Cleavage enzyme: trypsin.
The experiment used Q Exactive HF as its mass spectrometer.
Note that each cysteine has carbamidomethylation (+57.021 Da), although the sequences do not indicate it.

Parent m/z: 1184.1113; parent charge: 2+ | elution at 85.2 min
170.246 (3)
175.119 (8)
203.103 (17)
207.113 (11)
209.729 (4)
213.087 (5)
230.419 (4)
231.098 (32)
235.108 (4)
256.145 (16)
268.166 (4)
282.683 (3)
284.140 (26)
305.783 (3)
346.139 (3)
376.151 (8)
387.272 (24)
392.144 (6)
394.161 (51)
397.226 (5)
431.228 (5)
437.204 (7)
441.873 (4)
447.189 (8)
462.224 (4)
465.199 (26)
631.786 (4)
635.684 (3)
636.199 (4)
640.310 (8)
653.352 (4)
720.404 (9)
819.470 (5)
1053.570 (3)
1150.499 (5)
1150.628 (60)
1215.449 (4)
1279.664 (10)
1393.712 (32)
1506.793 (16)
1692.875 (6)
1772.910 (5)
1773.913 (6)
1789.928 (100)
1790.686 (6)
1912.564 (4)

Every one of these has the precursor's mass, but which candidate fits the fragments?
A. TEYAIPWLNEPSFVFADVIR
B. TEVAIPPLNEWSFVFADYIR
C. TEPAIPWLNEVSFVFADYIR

A: TEYAIPWLNEPSFVFADVIR.

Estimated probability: 99%
Peak labels:
175.119: y1
387.272: y3
720.404: y6
819.470: y7
1053.570: y9
1150.628: y10
1279.664: y11
1393.712: y12
1506.793: y13
1692.875: y14
1789.928: y15
231.098: b2
394.161: b3
465.199: b4
1772.910: y15-NH3
213.087: b2-H2O
376.151: b3-H2O
447.189: b4-H2O
203.103: a2
437.204: a4
207.113: int YA-CO
235.108: int YA
256.145: int PW-CO
284.140: int PW
397.226: int IPW
431.228: int PSFV
640.310: int PWLNE
1773.913: y15-NH3 isotope